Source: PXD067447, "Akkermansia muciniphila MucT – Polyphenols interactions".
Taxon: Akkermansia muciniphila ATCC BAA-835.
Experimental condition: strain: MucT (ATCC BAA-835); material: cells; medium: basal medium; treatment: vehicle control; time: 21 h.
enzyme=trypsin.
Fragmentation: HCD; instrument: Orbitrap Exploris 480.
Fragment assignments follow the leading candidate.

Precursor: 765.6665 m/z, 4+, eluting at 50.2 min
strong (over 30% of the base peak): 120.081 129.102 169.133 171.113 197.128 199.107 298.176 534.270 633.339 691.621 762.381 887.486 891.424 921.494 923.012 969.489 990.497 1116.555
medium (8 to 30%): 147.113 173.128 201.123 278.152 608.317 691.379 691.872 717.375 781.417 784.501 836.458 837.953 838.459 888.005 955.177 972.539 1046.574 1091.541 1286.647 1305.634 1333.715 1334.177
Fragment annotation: 891.42 = y8, 120.08 = F immonium, 969.49 = b10, 762.38 = y7, 923.01 = y17(2+), 921.49 = y26(3+), 1116.56 = b11, 129.10 = y1-H2O, 199.11 = internal PT, 197.13 = b2, 298.18 = b3, 171.11 = internal VA, 633.34 = y6, 990.50 = y9, 534.27 = y5, 169.13 = a2, 887.49 = y16(2+), 838.46 = y15(2+)+i, 837.95 = y15(2+), 1091.54 = y10, 972.54 = y18(2+), 781.42 = y14(2+), 147.11 = y1, 173.13 = internal SL-CO, 955.18 = y27(3+), 836.46 = y23(3+), 278.15 = y2, 717.38 = y13(2+), 1305.63 = y12, 201.12 = internal SL
Best candidate: VPTPTGSLTDFVAVLKKDVTVEEVNAAMK
ID confidence: near certain
Next best: none close
Theoretical neutral mass: 3058.6260 Da
Protein match: Glyceraldehyde-3-phosphate dehydrogenase (Amuc_1417, B2UKW7)
Taxon: Akkermansia muciniphila
Measured neutral mass: 3058.637 Da
Residues whose order the peaks leave open: V1-P2, P4-G6, S7-D10, D18-V19, N25-A27